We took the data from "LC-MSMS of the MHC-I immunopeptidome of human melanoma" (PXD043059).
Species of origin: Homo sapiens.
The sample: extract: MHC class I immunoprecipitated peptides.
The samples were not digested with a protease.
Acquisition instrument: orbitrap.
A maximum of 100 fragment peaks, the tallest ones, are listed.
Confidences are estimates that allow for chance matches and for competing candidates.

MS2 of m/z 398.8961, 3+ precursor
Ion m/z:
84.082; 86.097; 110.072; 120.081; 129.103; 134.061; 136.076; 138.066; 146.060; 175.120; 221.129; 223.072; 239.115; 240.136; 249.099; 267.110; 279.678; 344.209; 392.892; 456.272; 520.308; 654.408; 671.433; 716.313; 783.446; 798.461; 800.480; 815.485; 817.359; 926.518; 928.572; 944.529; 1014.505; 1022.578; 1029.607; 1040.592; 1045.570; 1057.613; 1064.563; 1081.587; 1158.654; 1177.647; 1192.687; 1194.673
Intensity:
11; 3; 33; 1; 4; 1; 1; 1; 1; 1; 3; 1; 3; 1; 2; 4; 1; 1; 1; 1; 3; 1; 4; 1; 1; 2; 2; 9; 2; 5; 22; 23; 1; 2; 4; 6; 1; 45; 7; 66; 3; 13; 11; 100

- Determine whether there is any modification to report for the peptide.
  No modifications to list.

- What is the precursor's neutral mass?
  Applying (m/z − 1.00728) × 3 yields 1193.666 Da.

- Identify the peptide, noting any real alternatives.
  HEKENLRRI, probability 99%

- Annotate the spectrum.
  671.433  y5
800.480  y6
928.572  y7
1057.613  y8
267.110  b2
134.061  b2++
654.408  y5-NH3
783.446  y6-NH3
456.272  y7-NH3++
1040.592  y8-NH3
520.308  y8-H2O++
249.099  b2-H2O
1045.570  b8-H2O
239.115  a2
392.892  p-H2O+++
1194.673  p
84.082  imm(K-NH3)
86.097  imm(L/I)
110.072  imm(H)

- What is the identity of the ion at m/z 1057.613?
  m/z 1057.613 is labelled y8, which refers to the last 8 residues (EKENLRRI), charge 1+.